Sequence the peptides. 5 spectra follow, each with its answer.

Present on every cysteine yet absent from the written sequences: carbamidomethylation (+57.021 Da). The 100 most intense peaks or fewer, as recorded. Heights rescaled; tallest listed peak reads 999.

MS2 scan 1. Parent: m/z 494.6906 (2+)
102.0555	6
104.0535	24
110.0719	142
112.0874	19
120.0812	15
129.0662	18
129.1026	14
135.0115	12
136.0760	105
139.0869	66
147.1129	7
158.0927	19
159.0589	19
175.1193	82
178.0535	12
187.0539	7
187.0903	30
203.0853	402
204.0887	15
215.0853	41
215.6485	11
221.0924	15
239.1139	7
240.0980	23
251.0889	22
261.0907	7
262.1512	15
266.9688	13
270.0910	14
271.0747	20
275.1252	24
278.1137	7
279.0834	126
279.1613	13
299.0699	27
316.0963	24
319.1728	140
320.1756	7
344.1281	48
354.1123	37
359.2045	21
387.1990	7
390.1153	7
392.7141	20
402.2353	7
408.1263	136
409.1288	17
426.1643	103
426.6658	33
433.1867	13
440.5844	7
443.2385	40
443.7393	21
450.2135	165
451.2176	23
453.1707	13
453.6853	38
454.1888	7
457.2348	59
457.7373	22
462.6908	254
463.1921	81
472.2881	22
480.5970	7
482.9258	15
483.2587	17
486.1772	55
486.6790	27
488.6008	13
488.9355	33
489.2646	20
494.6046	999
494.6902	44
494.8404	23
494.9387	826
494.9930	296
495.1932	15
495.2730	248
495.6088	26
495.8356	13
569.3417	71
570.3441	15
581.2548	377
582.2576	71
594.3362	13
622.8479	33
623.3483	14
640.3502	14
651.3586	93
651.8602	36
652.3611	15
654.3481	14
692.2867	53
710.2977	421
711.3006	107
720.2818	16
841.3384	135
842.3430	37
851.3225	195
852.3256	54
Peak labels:
175.1193: y1
262.1512: y2
319.1728: y3
450.2135: y4
581.2548: y5
710.2977: y6
841.3384: y7
279.0834: b2
408.1263: b3
158.0927: y1-17
433.1867: y4-17
692.2867: y6-18
215.0853: b2-64
344.1281: b3-64
390.1153: b3-18
251.0889: a2
462.6908: prec-64^2
486.1772: prec-17^2
494.6902: prec^2
261.0907: int(ME)
102.0555: imm. E
104.0535: imm. M
112.0874: imm. R-17
320.1756: y3 isotope
409.1288: b3 isotope
451.2176: y4 isotope
463.1921: prec-64^2 isotope
486.6790: prec-17^2 isotope
582.2576: y5 isotope
711.3006: y6 isotope
842.3430: y7 isotope
Likeliest peptide: M[Oxidation]MEMMGSR
Confidence in the match: 98%
Also possible: nothing close
Elemental formula: C36H65N11O13S4
Calculated mass: 987.3646 Da
Source protein: Cyclic AMP-responsive element-binding protein 5 (CREB5, Q02930)

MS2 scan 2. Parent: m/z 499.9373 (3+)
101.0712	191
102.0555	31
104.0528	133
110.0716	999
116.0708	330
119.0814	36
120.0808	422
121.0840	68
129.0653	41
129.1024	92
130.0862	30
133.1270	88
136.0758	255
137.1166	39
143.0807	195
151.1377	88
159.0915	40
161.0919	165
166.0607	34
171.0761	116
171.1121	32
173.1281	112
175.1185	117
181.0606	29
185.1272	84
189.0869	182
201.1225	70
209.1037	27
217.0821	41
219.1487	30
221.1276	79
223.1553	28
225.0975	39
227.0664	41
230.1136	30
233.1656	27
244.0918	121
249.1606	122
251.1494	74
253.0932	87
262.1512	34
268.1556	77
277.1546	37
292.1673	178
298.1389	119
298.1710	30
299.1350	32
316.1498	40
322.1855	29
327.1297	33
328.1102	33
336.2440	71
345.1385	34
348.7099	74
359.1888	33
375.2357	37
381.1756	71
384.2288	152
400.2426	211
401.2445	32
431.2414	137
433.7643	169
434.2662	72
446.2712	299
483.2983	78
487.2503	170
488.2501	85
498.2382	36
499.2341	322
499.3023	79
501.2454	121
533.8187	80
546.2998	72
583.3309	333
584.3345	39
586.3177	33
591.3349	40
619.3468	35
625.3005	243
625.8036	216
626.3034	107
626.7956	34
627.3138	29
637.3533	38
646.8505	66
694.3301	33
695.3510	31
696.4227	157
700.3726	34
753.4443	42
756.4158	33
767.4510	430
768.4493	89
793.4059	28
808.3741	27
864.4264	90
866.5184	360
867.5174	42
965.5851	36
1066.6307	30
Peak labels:
175.1185: y1
262.1512: y2
375.2357: y3
446.2712: y4
583.3309: y5
292.1673: y5^2
696.4227: y6
348.7099: y6^2
767.4510: y7
384.2288: y7^2
866.5184: y8
433.7643: y8^2
965.5851: y9
483.2983: y9^2
1066.6307: y10
533.8187: y10^2
591.3349: y11^2
189.0869: b2
646.8505: y12-17^2
171.0761: b2-18
299.1350: b3-18
161.0919: a2
171.1121: int(VA)
173.1281: int(TV-28)
185.1272: int(AL)
201.1225: int(TV)
209.1037: int(HA)
217.0821: int(DT)
223.1553: int(LH-28)
230.1136: int(TQ)
244.0918: int(QD)
251.1494: int(LH)
298.1389: int(DTV-18)
316.1498: int(DTV)
322.1855: int(ALH)
327.1297: int(TQD-18)
345.1385: int(TQD)
101.0712: imm. Q
110.0716: imm. H
434.2662: y8^2 isotope
584.3345: y5 isotope
768.4493: y7 isotope
867.5174: y8 isotope
Likeliest peptide: STQDTVVALHALSR
Confidence in the match: 99%
Also possible: nothing close
Elemental formula: C63H108N20O22
Calculated mass: 1496.7947 Da
Source protein: Pregnancy zone protein (PZP, P20742)

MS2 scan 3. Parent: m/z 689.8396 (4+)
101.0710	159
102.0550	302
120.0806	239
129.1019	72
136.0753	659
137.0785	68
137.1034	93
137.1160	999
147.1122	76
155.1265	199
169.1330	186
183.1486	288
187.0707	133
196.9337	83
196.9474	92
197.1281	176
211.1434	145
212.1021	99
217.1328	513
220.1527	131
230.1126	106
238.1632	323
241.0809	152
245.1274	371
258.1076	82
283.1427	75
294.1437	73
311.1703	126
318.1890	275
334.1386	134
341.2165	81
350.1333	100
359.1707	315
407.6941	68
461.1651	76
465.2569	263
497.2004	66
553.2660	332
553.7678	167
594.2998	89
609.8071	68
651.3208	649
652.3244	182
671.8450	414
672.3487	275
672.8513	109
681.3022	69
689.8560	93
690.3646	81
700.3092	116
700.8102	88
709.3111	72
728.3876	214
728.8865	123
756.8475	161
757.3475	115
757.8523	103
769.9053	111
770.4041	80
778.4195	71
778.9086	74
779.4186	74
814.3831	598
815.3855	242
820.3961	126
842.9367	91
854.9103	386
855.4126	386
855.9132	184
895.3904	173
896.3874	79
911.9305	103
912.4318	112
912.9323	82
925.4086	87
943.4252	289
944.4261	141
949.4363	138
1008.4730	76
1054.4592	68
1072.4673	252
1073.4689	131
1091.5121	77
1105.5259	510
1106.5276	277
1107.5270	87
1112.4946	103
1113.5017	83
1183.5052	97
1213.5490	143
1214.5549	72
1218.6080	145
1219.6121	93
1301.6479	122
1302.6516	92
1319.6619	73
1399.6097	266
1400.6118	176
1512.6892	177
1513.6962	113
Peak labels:
147.1122: y1
820.3961: y6
949.4363: y7
1112.4946: y8
1213.5490: y9
1399.6097: y11
700.3092: y11^2
1512.6892: y12
756.8475: y12^2
854.9103: y14^2
911.9305: y15^2
1105.5259: b19^2
129.1019: y1-18
311.1703: int(NPV)
359.1707: int(PFN)
102.0550: imm. E
120.0806: imm. F
136.0753: imm. Y
137.0785: imm. Y isotope
700.8102: y11^2 isotope
757.3475: y12^2 isotope
757.8523: y12^2 2nd isotope
855.4126: y14^2 isotope
855.9132: y14^2 2nd isotope
912.4318: y15^2 isotope
912.9323: y15^2 2nd isotope
1113.5017: y8 isotope
1214.5549: y9 isotope
1400.6118: y11 isotope
1513.6962: y12 isotope
Likeliest peptide: [Carbamyl]-FRAGSKPFNPVLGETYECIREDK
Confidence in the match: 98%
Also possible: nothing close
Elemental formula: C121H186N34O38S
Calculated mass: 2755.3388 Da
Source protein: Oxysterol-binding protein-related protein 6 (OSBPL6, Q9BZF3)

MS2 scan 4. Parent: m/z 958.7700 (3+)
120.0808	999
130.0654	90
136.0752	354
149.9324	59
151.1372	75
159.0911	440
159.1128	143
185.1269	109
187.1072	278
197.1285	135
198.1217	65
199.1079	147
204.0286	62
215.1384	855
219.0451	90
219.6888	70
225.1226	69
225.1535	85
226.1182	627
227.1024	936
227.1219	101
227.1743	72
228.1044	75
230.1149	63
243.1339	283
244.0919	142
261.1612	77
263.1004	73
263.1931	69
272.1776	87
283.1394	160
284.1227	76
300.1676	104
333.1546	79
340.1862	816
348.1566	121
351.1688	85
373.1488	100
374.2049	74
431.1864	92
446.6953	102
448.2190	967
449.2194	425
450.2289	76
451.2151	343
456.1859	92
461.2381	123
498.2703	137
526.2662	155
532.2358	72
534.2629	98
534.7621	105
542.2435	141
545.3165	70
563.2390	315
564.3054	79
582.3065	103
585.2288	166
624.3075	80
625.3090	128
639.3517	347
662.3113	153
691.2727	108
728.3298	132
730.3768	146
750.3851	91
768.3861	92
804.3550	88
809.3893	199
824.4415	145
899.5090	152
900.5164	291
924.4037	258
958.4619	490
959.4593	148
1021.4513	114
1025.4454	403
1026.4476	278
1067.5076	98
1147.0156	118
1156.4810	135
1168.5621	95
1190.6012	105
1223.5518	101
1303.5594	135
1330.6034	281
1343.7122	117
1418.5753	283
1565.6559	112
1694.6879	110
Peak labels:
662.3113: y5
809.3893: y6
924.4037: y7
1025.4454: y8
1156.4810: y9
1303.5594: y10
1418.5753: y11
1565.6559: y12
1694.6879: y13
1147.0156: y18^2
243.1339: b2
340.1862: b3
582.3065: b5
768.3861: b6
225.1226: b2-18
451.2151: b4-18
564.3054: b5-18
750.3851: b6-18
215.1384: a2
120.0808: imm. F
159.0911: imm. W
1026.4476: y8 isotope
Likeliest peptide: ELPELWLGQNEFDFMTDFVCKQQ
Confidence in the match: 90%
Also possible: nothing close
Elemental formula: C130H188N30O40S2
Calculated mass: 2873.3041 Da
Source protein: Cbp/p300-interacting transactivator 2 (CITED2, Q99967)

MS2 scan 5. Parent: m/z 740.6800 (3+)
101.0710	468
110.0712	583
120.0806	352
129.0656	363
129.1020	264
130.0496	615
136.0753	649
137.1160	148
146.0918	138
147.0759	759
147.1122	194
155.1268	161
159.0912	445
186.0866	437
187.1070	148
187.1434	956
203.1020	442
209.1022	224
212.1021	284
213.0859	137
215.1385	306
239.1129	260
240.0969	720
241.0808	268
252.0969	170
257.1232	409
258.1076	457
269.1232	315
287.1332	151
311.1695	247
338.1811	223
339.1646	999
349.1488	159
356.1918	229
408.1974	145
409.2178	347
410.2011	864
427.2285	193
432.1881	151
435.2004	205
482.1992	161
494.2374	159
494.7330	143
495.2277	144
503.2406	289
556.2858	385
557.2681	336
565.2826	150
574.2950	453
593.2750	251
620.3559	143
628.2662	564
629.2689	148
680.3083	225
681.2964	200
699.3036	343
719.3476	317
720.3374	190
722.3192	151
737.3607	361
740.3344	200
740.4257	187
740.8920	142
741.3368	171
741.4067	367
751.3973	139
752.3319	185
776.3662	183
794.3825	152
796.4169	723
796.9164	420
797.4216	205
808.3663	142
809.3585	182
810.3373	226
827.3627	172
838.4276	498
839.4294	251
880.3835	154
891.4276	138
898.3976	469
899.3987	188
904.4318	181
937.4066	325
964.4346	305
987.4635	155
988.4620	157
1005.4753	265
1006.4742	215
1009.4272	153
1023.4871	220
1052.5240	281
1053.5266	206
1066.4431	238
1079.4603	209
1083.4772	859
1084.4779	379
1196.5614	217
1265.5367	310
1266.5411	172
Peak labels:
147.0759: y1
628.2662: y5
699.3036: y6
827.3627: y7
898.3976: y8
1083.4772: y10
1196.5614: y11
257.1232: b2
356.1918: b3
427.2285: b4
574.2950: b5
737.3607: b6
794.3825: b7
1023.4871: b9
129.0656: y1-18
130.0496: y1-17
258.1076: y2-18
681.2964: y6-18
809.3585: y7-18
810.3373: y7-17
880.3835: y8-18
1009.4272: y9-17
1066.4431: y10-17
239.1129: b2-18
240.0969: b2-17
338.1811: b3-18
339.1646: b3-17
409.2178: b4-18
410.2011: b4-17
556.2858: b5-18
557.2681: b5-17
719.3476: b6-18
720.3374: b6-17
776.3662: b7-18
904.4318: b8-18
1005.4753: b9-18
101.0710: a1
186.0866: int(GQ)
187.1434: int(TL-28)
209.1022: int(AH)
215.1385: int(TL)
269.1232: int(GQT-18)
287.1332: int(GQT)
349.1488: int(YGQ)
408.1974: int(AQAH)
482.1992: int(HSQE)
110.0712: imm. H
120.0806: imm. F
136.0753: imm. Y
629.2689: y5 isotope
899.3987: y8 isotope
1006.4742: b9-18 isotope
1084.4779: y10 isotope
Likeliest peptide: QQVAFYGQTLGQAQAHSQEQ isolated at M+1
Confidence in the match: 90%
Also possible: nothing close
Elemental formula: C95H143N29O33
Calculated mass: 2218.0403 Da
Source protein: Far upstream element-binding protein 3 (FUBP3, Q96I24)

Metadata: The biological material was derived from Homo sapiens. Precursor fragmentation: HCD.